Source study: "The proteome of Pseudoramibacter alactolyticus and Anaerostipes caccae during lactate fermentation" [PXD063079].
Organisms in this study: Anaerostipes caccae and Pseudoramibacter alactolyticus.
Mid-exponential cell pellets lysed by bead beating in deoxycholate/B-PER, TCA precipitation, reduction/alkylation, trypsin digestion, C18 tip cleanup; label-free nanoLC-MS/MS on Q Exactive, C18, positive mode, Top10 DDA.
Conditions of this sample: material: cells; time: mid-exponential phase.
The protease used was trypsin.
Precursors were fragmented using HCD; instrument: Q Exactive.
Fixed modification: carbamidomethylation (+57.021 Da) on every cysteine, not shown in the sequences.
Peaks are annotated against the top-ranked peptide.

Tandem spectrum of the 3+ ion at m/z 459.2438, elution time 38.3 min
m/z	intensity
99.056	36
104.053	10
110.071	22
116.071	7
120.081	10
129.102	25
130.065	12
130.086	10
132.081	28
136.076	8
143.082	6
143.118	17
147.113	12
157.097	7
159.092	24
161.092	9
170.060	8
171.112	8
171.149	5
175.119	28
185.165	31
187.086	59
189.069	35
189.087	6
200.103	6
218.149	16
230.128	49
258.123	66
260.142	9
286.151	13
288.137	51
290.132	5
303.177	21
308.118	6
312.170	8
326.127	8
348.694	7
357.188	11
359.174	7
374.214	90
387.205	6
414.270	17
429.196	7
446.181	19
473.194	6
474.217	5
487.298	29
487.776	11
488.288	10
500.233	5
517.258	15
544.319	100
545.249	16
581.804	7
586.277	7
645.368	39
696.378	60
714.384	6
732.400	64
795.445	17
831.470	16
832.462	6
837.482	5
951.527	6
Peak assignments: 175.12 (y1), 303.18 (y2), 374.21 (y3), 487.30 (y4), 544.32 (y5), 645.37 (y6), 732.40 (y7), 831.47 (y8), 258.12 (b2), 446.18 (b4), 545.25 (b5), 286.15 (y2-NH3), 357.19 (y3-NH3), 714.38 (y7-H2O), 230.13 (a2), 517.26 (a5), 129.10 (int GV-CO), 143.12 (int GL-CO), 157.10 (int GV), 161.09 (int ST-CO), 171.11 (int GL), 189.07 (int MG), 189.09 (int ST), 200.10 (int AQ), 288.14 (int MGV), 387.21 (int MGVV), 474.22 (int WMGV), 104.05 (imm M), 159.09 (imm W)
Proposed peptide: AWMGVVSTGLAQR
Confidence in the match: 99%
Other possibilities: none in contention
Formula: C60H98N18O17S
Precursor error: +1.3 ppm
Share of listed intensity explained: 62%
Bonds covered: 10 of 12
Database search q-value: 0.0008
Protein: Acyl-CoA dehydrogenase, C-terminal domain protein (HMP0721_1528, E6MHP3)
Precursor neutral mass: 1374.710 Da